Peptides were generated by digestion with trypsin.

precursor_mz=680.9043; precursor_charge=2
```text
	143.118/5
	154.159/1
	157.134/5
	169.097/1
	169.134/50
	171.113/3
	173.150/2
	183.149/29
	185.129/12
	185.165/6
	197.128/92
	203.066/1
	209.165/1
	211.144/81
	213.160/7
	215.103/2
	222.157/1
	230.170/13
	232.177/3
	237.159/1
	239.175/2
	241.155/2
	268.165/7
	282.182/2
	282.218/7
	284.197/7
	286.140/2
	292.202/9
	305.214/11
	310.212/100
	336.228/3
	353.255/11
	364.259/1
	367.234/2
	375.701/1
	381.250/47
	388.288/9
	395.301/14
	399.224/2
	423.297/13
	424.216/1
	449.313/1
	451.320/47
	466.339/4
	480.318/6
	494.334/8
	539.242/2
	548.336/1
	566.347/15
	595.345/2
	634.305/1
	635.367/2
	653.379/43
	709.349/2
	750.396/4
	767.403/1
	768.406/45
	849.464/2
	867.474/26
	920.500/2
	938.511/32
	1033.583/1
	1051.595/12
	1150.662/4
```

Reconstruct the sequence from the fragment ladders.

Precursor: m/z 680.9043; charge: 2+; neutral mass: 1359.794 Da.

y series from the C-terminal end, starting value H2O + H+ (19.018):
y1 451.320: +432.302 = K(+304.21)
y2 566.347: +115.027 = D
y3 653.379: +87.032 = S
y4 768.406: +115.027 = D
y5 867.474: +99.068 = V
y6 938.511: +71.037 = A
y7 1051.595: +113.084 = L/I
y8 1150.662: +99.067 = V
Beyond the last y ion, up to the whole peptide (MH+): 210.14 = a gap consistent with L/I + P

With a proton (1.007) as the starting point, the b ladder from the N-terminus reads:
b2 211.144: +210.137 = a gap consistent with L/I + P
b3 310.212: +99.068 = V
b4 423.297: +113.085 = L/I
b5 494.334: +71.037 = A

Partial sequence: {210.137}VLAVDSDK[+304.2071]. L is written for L/I.

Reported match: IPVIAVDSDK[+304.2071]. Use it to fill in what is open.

- IP: calculated 210.137, observed 210.137
Its calculated mass is 1359.793 Da, and the precursor gives 1359.794.

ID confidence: 0.99
Assigned peaks: internal AV-CO (143.12); internal IA-CO (157.13); internal PV-CO (169.13); internal AV (171.11); a2 (183.15); internal IA (185.13); internal VI-CO (185.17); internal PV (197.13); internal DS (203.07); b2 (211.14); internal VI (213.16); internal VD (215.10); a3 (282.22); internal VIA (284.20); internal AVD (286.14); b3-H2O (292.20); tag ion (305.21); b3 (310.21); internal PVIA (381.25); a4 (395.30); internal IAVD (399.22); b4 (423.30); y1 (451.32); a5 (466.34); internal PVIAV (480.32); b5 (494.33); y2-H2O (548.34); y2 (566.35); internal PVIAVD (595.35); y3-H2O (635.37); y3 (653.38); y4-H2O (750.40); y4 (768.41); y5-H2O (849.46); y5 (867.47); y6-H2O (920.50); y6 (938.51); y7-H2O (1033.58); y7 (1051.60); y8 (1150.66)